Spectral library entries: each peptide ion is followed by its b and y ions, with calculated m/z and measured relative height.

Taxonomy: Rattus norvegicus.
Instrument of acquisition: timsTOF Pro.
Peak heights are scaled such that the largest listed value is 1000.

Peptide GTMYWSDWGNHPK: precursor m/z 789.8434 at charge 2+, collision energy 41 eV
```
244.166|852 = y2
290.117|689 = b3
381.224|743 = y3
453.180|648 = b4
495.267|892 = y4
552.289|446 = y5
639.260|662 = b5
738.368|959 = y6
853.395|959 = y7
940.427|824 = y8
1084.419|1000 = b9
1126.506|811 = y9
1289.570|905 = y10
1335.521|500 = b11
```

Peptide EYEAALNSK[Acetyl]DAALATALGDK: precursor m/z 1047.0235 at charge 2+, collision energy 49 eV
```
293.113|254 = b2
319.161|700 = y3
422.156|738 = b3
432.245|954 = y4
493.193|539 = b4
503.282|516 = y5
564.230|1000 = b5
604.330|415 = y6
675.367|885 = y7
677.314|946 = b6
788.451|631 = y8
791.357|562 = b7
859.488|69 = y9
878.389|246 = b8
930.525|569 = y10
1045.552|692 = y11
1048.495|177 = b9
1163.521|292 = b10
1215.658|169 = y12
1234.559|254 = b11
1302.690|461 = y13
1305.596|77 = b12
1416.733|431 = y14
1418.680|315 = b13
1529.817|331 = y15
1590.765|377 = b15
```

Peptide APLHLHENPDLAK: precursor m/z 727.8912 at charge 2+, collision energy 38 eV
```
331.234|914 = y3
419.240|559 = b4
532.324|709 = b5
657.357|688 = y6
912.469|914 = b8
923.458|1000 = y8
1036.542|613 = y9
1124.548|581 = b10
1237.632|118 = b11
```

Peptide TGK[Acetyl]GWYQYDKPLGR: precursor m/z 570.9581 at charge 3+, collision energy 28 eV
```
329.182|161 = b3
345.224|161 = y3
386.203|191 = b4
442.277|278 = y4
488.764|391 = y8^2+
570.296|328 = y9^2+
570.372|334 = y5
572.283|134 = b5
663.336|274 = y10^2+
685.399|184 = y6
691.846|1000 = y11^2+
735.346|271 = b6
776.899|204 = y12^2+
805.410|197 = y13^2+
848.462|147 = y7
863.405|154 = b7
976.521|70 = y8
1139.584|177 = y9
1141.495|161 = b9
```

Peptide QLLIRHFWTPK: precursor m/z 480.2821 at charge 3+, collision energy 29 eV
```
244.166|490 = y2
345.213|450 = y3
408.214|550 = y6^2+
531.293|444 = y4
542.806|1000 = y8^2+
599.348|901 = y9^2+
678.361|377 = y5
815.420|318 = y6
908.547|285 = b7
1084.605|311 = y8
```

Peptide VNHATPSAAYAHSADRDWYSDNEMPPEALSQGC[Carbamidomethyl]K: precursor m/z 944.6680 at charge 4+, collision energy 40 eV
```
425.214|621 = b9^2+
506.746|592 = b10^2+
542.265|426 = b11^2+
543.766|1000 = y10^2+
579.255|272 = y5
609.286|586 = y11^2+
692.340|343 = y6
989.472|213 = y9
1086.525|77 = y10
1347.071|414 = y23^2+
```

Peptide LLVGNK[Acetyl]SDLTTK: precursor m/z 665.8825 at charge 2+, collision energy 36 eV
```
227.175|703 = b2
248.160|531 = y2
326.244|206 = b3
349.208|474 = y3
383.265|337 = b4
462.292|246 = y4
497.308|611 = b5
577.319|263 = y5
664.351|440 = y6
667.414|246 = b6
754.446|343 = b7
834.457|286 = y7
948.500|406 = y8
982.557|143 = b9
1005.521|1000 = y9
1083.604|51 = b10
1104.589|634 = y10
1217.674|194 = y11
```

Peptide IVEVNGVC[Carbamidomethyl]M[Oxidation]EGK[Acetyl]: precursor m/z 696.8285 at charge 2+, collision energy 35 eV
```
213.160|722 = b2
246.145|542 = y2
342.202|1000 = b3
375.187|218 = y3
441.271|331 = b4
522.223|722 = y4
612.335|263 = b6
682.253|481 = y5
711.404|556 = b7
781.322|391 = y6
838.343|819 = y7
871.434|398 = b8
952.386|278 = y8
1018.470|346 = b9
1051.455|624 = y9
1147.512|158 = b10
1204.534|421 = b11
```

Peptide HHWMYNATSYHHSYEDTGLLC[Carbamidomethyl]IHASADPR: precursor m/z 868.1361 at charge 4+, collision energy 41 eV
```
272.172|1000 = y2
275.125|104 = b2
461.204|373 = b3
513.743|274 = y9^2+
545.268|264 = y5
592.245|154 = b4
616.305|279 = y6
753.364|333 = y7
755.308|418 = b5
783.328|373 = b12^2+
826.844|408 = b13^2+
866.448|318 = y8
869.351|224 = b6
952.944|293 = y17^2+
1021.473|403 = y18^2+
1109.445|234 = b18^2+
1165.987|269 = b19^2+
1252.647|114 = y11
1302.545|259 = b21^2+
1358.114|423 = y24^2+
1463.135|45 = b24^2+
```